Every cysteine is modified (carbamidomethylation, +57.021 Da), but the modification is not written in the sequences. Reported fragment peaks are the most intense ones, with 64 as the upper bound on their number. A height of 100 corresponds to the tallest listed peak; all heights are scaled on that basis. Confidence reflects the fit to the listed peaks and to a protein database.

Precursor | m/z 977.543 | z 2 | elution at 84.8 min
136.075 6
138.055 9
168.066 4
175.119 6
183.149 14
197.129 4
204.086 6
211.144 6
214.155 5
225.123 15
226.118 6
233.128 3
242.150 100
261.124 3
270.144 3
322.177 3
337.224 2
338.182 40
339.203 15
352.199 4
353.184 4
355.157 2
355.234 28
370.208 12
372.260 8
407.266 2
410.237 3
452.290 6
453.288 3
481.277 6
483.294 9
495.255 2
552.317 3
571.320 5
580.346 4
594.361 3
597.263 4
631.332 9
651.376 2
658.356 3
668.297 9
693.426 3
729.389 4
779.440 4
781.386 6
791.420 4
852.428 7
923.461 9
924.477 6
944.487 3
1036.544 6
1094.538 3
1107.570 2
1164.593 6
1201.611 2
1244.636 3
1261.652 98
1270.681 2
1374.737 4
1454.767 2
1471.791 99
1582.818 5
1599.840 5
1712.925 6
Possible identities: {"IQLQPIPGALAAIASGDYR": 0.99}
Theoretical neutral mass: 1953.0684 Da
Matched intensity: 84%
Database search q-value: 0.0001
Observed mass: 1953.071 Da
Fragment ions:
136.075 6 Imm-Y
138.055 9 ?
168.066 4 ?
175.119 6 y1
183.149 14 int. PI-CO
197.129 4 ?
204.086 6 ?
211.144 6 int. PI
214.155 5 a2
225.123 15 b2-NH3
226.118 6 int. QP
233.128 3 ?
242.150 100 b2
261.124 3 ?
270.144 3 ?
322.177 3 ?
337.224 2 b3-H2O
338.182 40 y2
339.203 15 int. LQP
352.199 4 ?
353.184 4 ?
355.157 2 ?
355.234 28 b3
370.208 12 int. QLQ
372.260 8 ?
407.266 2 ?
410.237 3 int. PGALA
452.290 6 ?
453.288 3 ?
481.277 6 int. PGALAA
483.294 9 b4
495.255 2 ?
552.317 3 ?
571.320 5 ?
580.346 4 b5
594.361 3 ?
597.263 4 y5
631.332 9 y13^2+
651.376 2 ?
658.356 3 ?
668.297 9 y6
693.426 3 b6
729.389 4 ?
779.440 4 ?
781.386 6 y7
791.420 4 y16-H2O^2+
852.428 7 y8
923.461 9 y9
924.477 6 ?
944.487 3 ?
1036.544 6 y10
1094.538 3 ?
1107.570 2 y11
1164.593 6 y12
1201.611 2 ?
1244.636 3 y13-NH3
1261.652 98 y13
1270.681 2 ?
1374.737 4 y14
1454.767 2 y15-NH3
1471.791 99 y15
1582.818 5 y16-NH3
1599.840 5 y16
1712.925 6 y17

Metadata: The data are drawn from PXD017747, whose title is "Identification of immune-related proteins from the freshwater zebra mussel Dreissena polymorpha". Species of origin: Dreissena polymorpha. enzyme=trypsin. Measured on Q Exactive HF.